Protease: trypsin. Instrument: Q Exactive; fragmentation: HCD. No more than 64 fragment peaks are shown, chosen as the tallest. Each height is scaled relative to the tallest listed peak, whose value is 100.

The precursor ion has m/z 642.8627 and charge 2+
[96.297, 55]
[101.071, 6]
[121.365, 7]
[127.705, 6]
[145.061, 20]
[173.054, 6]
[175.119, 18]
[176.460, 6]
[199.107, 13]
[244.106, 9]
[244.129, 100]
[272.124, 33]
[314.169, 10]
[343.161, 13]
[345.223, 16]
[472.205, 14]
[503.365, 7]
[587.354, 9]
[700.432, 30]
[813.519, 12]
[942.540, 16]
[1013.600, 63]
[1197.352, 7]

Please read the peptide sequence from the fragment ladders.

From precursor m/z 642.8627 and charge 2+, the neutral mass comes to 1283.711 Da.

Start at 19.018 (water plus a proton) and follow the y series from the C-terminus:
y1 175.119: +156.101 = R
y3 345.223: +170.104 = a gap that could be A + V, or G + L/I
y5 587.354: +242.131 = a gap that could be E + L/I, or K + N
y6 700.432: +113.078 = L/I
y7 813.519: +113.087 = L/I
y9 1013.600: +200.081 = a gap that could be A + E
From the end of the y ladder to the whole peptide (MH+): 271.12 = a gap that could be D + R

b fragments, read from the N-terminus, starting with one proton (1.007):
b1 173.054: +172.047 = D with the terminal +57.02
b2 272.124: +99.070 = V
b3 343.161: +71.037 = A
b4 472.205: +129.044 = E

These steps get as far as [Carbamidomethyl]-DVAELL<242.131><170.104>R, leaving the gaps open. Mass does not tell L from I, so L stands for either.

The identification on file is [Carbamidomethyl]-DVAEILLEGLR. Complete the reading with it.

242.131 = LE (calculated 242.127)
170.104 = GL (calculated 170.106)
Calculated mass 1283.709 Da; observed 1283.711 Da.

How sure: fairly confident
Annotation:
145.06	a1
173.05	b1
175.12	y1
244.13	a2
272.12	b2
314.17	internal AEI
343.16	b3
345.22	y3
472.21	b4
587.35	y5
700.43	y6
813.52	y7
1013.60	y9